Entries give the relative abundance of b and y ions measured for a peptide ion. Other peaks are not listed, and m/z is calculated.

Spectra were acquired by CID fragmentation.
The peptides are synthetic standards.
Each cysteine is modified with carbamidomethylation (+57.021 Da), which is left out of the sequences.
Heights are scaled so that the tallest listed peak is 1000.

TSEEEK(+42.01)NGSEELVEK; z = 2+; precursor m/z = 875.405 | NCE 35
276.155: 160 <y2>; 318.130: 10 <b3>; 375.224: 260 <y3>; 447.172: 80 <b4>
488.308: 210 <y4>; 576.215: 110 <b5>; 587.801: 20 <y10(2+)>; 617.350: 210 <y5>
652.322: 30 <y11(2+)>; 688.297: 10 <b12(2+)>; 716.844: 60 <y12(2+)>; 737.831: 10 <b13(2+)>
746.320: 450 <b6>; 781.365: 210 <y13(2+)>; 824.881: 80 <y14(2+)>; 833.425: 200 <y7>
860.363: 190 <b7>; 890.447: 760 <y8>; 917.385: 50 <b8>; 1004.417: 1000 <b9>
1133.459: 60 <b10>; 1174.595: 460 <y10>; 1262.502: 80 <b11>; 1303.638: 220 <y11>
1375.586: 150 <b12>; 1432.680: 90 <y12>; 1474.654: 200 <b13>; 1561.723: 10 <y13>
1603.697: 80 <b14>

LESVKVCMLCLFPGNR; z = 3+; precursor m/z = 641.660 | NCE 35
222.122: 30 <y4(2+)>; 243.134: 140 <b2>; 295.656: 50 <y5(2+)>; 330.166: 20 <b3>
346.183: 50 <y3>; 352.198: 10 <y6(2+)>; 408.718: 10 <b7(2+)>; 429.234: 30 <b4>
432.213: 90 <y7(2+)>; 443.236: 1000 <y4>; 474.238: 20 <b8(2+)>; 488.755: 40 <y8(2+)>
530.780: 120 <b9(2+)>; 554.276: 70 <y9(2+)>; 557.329: 80 <b5>; 590.305: 580 <y5>
610.795: 220 <b10(2+)>; 634.291: 40 <y10(2+)>; 656.398: 70 <b6>; 667.337: 240 <b11(2+)>
683.825: 30 <y11(2+)>; 703.389: 280 <y6>; 740.872: 470 <b12(2+)>; 747.873: 100 <y12(2+)>
789.398: 40 <b13(2+)>; 797.407: 50 <y13(2+)>; 816.428: 60 <b7>; 817.909: 30 <b14(2+)>
840.923: 830 <y14(2+)>; 863.419: 270 <y7>; 874.930: 50 <b15(2+)>; 905.444: 80 <y15(2+)>
947.469: 80 <b8>; 976.503: 20 <y8>; 1060.553: 80 <b9>; 1107.544: 20 <y9>
1220.584: 30 <b10>; 1333.668: 30 <b11>; 1480.736: 20 <b12>

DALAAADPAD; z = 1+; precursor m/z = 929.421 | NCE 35
300.155: 40 <b3>; 302.135: 70 <y3>; 371.193: 60 <b4>; 417.162: 70 <y4>
442.230: 290 <b5>; 488.199: 30 <y5>; 513.267: 280 <b6>; 559.236: 100 <y6>
628.294: 1000 <b7>; 630.273: 190 <y7>; 725.346: 200 <b8>; 743.357: 60 <y8>
796.384: 540 <b9>; 814.394: 100 <y9>